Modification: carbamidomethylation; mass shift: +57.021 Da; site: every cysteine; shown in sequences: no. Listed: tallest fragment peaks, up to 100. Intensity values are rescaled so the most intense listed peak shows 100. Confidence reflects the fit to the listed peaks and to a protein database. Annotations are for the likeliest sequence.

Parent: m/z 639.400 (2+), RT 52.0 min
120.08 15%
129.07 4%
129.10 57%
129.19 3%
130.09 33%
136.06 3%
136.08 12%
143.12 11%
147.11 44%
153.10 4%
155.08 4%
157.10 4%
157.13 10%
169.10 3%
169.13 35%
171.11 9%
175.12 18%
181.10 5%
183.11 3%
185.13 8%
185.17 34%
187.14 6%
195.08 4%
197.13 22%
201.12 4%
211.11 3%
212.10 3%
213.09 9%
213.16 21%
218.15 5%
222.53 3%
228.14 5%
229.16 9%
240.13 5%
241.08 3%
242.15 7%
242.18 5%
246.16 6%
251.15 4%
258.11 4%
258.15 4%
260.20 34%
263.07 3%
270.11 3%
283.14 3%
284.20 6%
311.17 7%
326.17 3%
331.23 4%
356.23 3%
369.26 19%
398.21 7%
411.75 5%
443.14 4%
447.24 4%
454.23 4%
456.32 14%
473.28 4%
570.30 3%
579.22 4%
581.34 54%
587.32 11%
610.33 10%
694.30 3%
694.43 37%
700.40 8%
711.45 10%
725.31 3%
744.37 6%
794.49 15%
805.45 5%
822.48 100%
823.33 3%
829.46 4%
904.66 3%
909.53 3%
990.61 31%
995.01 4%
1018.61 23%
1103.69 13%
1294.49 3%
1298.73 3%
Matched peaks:
  147.11 y1 +K
  260.20 y2 +I
  456.32 y4 +PV
  213.16 b2 +VI
  369.26 b3 +R
  581.34 b5 +PD
  694.43 b6 +I
  822.48 b7 +Q
  411.75 b7(2+)
  1018.61 b9 +PV
  129.10 y1-H2O
  130.09 y1-NH3
  242.18 y2-H2O
  805.45 b7-NH3
  185.17 a2
  794.49 a7
  990.61 a9
  169.13 internal PV-CO
  197.13 internal PV
  213.09 internal PD
  242.15 internal IQ
  326.17 internal PDI
  454.23 internal PDIQ
Possible peptides:
- VIRPDIQPVIK	confident, 99%
Mods: none; Formula: C59H104N16O15; Calculated monoisotopic mass: 1276.7867 Da; Intensity explained: 65%; Cleavages seen: 7 of 10; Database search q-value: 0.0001; Organism: Proteus mirabilis; Observed mass: 1276.785 Da

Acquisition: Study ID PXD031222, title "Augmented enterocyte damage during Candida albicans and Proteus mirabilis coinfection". The study's record names Candida albicans and Proteus mirabilis HI4320. Experimental condition: strain: HI4320; medium: KBM cell culture medium; treatment: none (unconditioned medium); time: 5 h. Proteolytic enzyme: trypsin. MS instrument: Q Exactive HF.